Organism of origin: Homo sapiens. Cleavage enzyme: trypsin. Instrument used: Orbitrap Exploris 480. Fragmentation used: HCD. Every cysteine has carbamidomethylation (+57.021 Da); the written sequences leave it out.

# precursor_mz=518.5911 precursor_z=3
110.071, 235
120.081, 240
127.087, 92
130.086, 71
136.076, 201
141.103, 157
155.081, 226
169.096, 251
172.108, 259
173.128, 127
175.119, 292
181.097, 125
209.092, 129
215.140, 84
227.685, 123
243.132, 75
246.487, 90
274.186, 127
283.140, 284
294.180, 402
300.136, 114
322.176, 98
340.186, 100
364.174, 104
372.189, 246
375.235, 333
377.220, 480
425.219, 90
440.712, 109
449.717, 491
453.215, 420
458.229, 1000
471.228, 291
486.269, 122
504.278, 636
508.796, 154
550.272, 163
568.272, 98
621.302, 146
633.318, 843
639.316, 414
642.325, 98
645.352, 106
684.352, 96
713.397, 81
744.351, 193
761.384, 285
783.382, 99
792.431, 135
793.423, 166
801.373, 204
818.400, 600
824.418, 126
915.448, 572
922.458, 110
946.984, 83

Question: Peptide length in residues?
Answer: It contains 14 residues.

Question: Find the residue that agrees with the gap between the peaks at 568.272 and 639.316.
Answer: The spacing comes out at 71.044. That corresponds to alanine (A), residue mass 71.037.

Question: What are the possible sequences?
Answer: EPIMPAPGQEETVR
Conf.: confident
Other possibilities: nothing close

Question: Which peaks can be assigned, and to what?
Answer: 127.087 = PG-28 internal; 141.103 = PA-28 internal; 155.081 = PG internal; 169.096 = PA internal; 175.119 = y1; 209.092 = b2-18; 274.186 = y2; 283.140 = PGQ internal; 300.136 = MPA internal; 322.176 = b3-18; 340.186 = b3; 372.189 = y6-18^2; 375.235 = y3; 449.717 = y8-17^2; 453.215 = b4-18; 458.229 = y8^2; 471.228 = b4; 486.269 = y4-18; 504.278 = y4; 550.272 = b5-18; 568.272 = b5; 621.302 = b6-18; 633.318 = y5; 639.316 = b6; 744.351 = y6-17; 761.384 = y6; 801.373 = y7-17; 818.400 = y7; 915.448 = y8

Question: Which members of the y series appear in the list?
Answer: y1, y2, y3, y4, y5, y6, y7 and y8.

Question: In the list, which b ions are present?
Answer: b3, b4, b5 and b6.

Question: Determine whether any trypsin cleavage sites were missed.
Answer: Zero missed sites.

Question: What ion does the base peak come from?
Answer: The signal at m/z 458.229 is annotated y8^2: the last 8 residues (PGQEETVR), charge 2+.